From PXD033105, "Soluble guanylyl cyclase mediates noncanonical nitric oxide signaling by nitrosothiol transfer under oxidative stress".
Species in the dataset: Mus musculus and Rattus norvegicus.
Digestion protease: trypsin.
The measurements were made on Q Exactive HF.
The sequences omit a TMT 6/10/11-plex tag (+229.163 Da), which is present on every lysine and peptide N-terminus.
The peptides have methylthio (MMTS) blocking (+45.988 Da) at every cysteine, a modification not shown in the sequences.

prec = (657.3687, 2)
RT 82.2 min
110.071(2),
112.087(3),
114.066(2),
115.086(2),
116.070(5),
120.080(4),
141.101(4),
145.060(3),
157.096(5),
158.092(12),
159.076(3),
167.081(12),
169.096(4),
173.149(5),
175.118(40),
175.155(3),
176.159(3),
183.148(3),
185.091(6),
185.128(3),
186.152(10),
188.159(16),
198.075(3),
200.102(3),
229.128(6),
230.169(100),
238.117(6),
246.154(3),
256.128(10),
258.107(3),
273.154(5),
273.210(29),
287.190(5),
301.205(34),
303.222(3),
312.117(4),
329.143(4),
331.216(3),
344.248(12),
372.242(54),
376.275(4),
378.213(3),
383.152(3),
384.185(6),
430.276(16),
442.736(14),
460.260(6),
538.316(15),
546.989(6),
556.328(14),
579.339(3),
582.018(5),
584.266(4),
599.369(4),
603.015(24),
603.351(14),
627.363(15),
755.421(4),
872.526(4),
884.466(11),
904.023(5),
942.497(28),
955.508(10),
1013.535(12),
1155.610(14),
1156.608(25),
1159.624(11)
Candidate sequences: {"AAPSAQEALAR": 0.99}
Modified residues: only the fixed ones
Elemental formula: C53[13C]4H97N16[15N]O18
Calculated monoisotopic mass: 1312.7302 Da
Error: -5.6 ppm
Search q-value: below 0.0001
Neutral mass: 1312.723 Da
Order not fixed by the main ion series: P3-S4
Fragment assignments: 230.17 [intact tag], 372.24 [b2], 175.12 [y1], 301.21 [b1], 273.21 [a1], 942.50 [y9], 430.28 [y4], 627.36 [b5], 538.32 [b4-H2O], 556.33 [b4], 167.08 [PS-H2O internal], 344.25 [a2], 1013.54 [y10], 158.09 [y1-NH3], 884.47 [b7], 256.13 [APS internal], 955.51 [b8], 229.13 [y2-NH3], 384.19 [PSAQ internal], 185.09 [PS internal], 238.12 [APS-H2O internal], 157.10 [PS-CO internal], 329.14 [AQE internal], 755.42 [b6], 141.10 [AP-CO internal], 599.37 [a5], 584.27 [PSAQEA internal], 169.10 [AP internal], 112.09 [imm(R-NH3)], 246.15 [y2], 200.10 [AQ internal], 159.08 [SA internal], 185.13 [AL internal], 258.11 [QE internal]